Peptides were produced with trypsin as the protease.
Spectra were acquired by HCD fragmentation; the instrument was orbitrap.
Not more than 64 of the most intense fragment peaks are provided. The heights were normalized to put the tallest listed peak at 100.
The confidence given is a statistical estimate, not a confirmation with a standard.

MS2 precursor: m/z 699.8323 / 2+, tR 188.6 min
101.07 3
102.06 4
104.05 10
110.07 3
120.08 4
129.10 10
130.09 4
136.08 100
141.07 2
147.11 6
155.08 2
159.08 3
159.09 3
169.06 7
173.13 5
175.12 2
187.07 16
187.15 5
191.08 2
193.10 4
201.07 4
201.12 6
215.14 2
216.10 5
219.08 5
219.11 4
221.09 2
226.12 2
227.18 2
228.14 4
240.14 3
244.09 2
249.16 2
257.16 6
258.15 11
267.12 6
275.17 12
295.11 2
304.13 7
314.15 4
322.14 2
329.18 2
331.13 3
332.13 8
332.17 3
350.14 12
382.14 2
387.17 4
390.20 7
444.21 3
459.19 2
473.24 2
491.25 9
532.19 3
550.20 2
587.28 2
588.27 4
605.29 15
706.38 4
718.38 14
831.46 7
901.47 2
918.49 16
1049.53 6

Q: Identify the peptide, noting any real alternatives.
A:
#1 EGYMSLLNTDQK (firm)

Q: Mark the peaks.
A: 147.11 [y1], 275.17 [y2], 390.20 [y3], 491.25 [y4], 605.29 [y5], 718.38 [y6], 831.46 [y7], 918.49 [y8], 1049.53 [y9], 187.07 [b2], 350.14 [b3], 129.10 [y1-H2O], 130.09 [y1-NH3], 257.16 [y2-H2O], 258.15 [y2-NH3], 473.24 [y4-H2O], 587.28 [y5-H2O], 588.27 [y5-NH3], 901.47 [y8-NH3], 169.06 [b2-H2O], 332.13 [b3-H2O], 550.20 [b5-H2O], 102.06 [a1], 159.08 [a2], 322.14 [a3], 173.13 [internal SL-CO], 191.08 [internal MS-CO], 193.10 [internal GY-CO], 201.07 [internal MS-H2O], 201.12 [internal SL], 216.10 [internal NT], 219.08 [internal MS], 221.09 [internal GY], 227.18 [internal LL], 228.14 [internal LN], 244.09 [internal DQ], 267.12 [internal YM-CO], 295.11 [internal YM], 314.15 [internal MSL-H2O], 329.18 [internal LNT], 331.13 [internal NTD], 332.17 [internal MSL], 382.14 [internal YMS], 444.21 [internal LNTD], 459.19 [internal NTDQ], 101.07 [immonium Q], 104.05 [immonium M], 136.08 [immonium Y]

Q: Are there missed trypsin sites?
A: No missed sites.

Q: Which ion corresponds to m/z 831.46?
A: The ion y7 gives the peak at m/z 831.46; it corresponds to the last 7 residues (LLNTDQK), charge 1+.